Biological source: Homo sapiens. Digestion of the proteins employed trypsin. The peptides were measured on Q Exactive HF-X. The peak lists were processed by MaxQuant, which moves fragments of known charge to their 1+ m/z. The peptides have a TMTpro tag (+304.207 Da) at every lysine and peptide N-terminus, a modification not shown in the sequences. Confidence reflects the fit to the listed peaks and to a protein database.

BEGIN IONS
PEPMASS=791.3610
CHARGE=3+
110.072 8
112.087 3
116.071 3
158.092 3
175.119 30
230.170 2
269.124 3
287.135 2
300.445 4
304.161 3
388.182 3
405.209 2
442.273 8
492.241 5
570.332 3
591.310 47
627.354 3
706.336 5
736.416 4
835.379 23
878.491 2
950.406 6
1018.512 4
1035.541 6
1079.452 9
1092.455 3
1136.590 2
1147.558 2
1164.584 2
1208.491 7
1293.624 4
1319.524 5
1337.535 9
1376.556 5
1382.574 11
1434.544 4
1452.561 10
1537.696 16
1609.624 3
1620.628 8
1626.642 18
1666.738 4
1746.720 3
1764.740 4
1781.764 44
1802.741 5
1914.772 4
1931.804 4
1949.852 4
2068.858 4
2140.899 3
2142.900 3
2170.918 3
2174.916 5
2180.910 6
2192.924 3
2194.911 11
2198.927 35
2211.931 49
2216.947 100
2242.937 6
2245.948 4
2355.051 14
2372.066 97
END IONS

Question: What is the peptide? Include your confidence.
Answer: HQGHRDEEEDEDVSTER
Estimated confidence: 99%

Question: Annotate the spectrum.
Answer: 110.07 immonium H, 112.09 immonium R-NH3, 158.09 y1-NH3, 175.12 y1, 287.14 y2-NH3, 304.16 y2, 388.18 y3-NH3, 405.21 y3, 442.27 b1, 492.24 y4, 570.33 b2, 591.31 y5, 627.35 b3, 706.34 y6, 835.38 y7, 950.41 y8, 1018.51 b6-NH3, 1035.54 b6, 1079.45 y9, 1136.59 a7, 1147.56 b7-NH3, 1164.58 b7, 1208.49 y10, 1293.62 b8, 1319.52 y11-H2O, 1337.54 y11, 1434.54 y12-H2O, 1452.56 y12, 1537.70 b10, 1666.74 b11, 1764.74 b12-NH3, 1781.76 b12, 1802.74 y15, 1949.85 b14-H2O, 2180.91 b16-NH3, 2372.07 p

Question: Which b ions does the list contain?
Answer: b1, b2, b3, b6, b7, b8, b10, b11 and b12.

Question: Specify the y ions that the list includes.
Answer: y1, y2, y3, y4, y5, y6, y7, y8, y9, y10, y11, y12 and y15.